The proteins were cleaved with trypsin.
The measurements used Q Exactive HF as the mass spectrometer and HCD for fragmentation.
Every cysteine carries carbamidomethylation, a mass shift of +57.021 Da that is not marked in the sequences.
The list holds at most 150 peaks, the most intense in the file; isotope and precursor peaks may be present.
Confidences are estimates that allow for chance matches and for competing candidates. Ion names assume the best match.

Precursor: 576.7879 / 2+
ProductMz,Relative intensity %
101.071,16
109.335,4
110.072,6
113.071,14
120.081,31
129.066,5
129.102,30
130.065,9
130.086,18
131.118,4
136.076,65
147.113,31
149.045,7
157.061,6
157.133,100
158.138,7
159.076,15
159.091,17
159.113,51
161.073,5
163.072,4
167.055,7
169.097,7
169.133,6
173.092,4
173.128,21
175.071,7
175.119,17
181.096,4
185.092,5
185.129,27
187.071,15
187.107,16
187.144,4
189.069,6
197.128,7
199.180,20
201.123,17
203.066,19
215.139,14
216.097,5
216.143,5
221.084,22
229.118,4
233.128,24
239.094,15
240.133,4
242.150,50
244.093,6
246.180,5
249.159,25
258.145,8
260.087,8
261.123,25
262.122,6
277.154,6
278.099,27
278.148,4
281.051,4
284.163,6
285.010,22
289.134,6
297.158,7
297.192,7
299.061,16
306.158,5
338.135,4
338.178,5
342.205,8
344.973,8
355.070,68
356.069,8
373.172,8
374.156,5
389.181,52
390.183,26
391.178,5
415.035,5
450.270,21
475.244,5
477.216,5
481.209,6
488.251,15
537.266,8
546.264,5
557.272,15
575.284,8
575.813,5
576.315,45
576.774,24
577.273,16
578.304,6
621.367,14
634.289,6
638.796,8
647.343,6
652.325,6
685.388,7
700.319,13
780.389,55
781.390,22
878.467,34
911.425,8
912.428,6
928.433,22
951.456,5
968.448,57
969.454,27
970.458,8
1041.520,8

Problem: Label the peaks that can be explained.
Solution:
mz,ion
147.11,y1
246.18,y2
450.27,y4
652.33,y6
780.39,y8
911.43,y9
968.45,y10
185.13,b2
242.15,b3
129.10,y1-18
130.09,y1-17
157.13,a2
216.10,int. GAS
260.09,int. SDG
120.08,F immonium
158.14,a2 iso1
781.39,y8 iso1
912.43,y9 iso1
969.45,y10 iso1
970.46,y10 iso2

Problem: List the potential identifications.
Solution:
  ALGMGASDGFVK (prob. 0.99)

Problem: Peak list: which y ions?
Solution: y1, y2, y4, y6, y8, y9 and y10.

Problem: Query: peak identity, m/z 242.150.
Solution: m/z 242.150 = b3; the first 3 residues (ALG), charge 1+.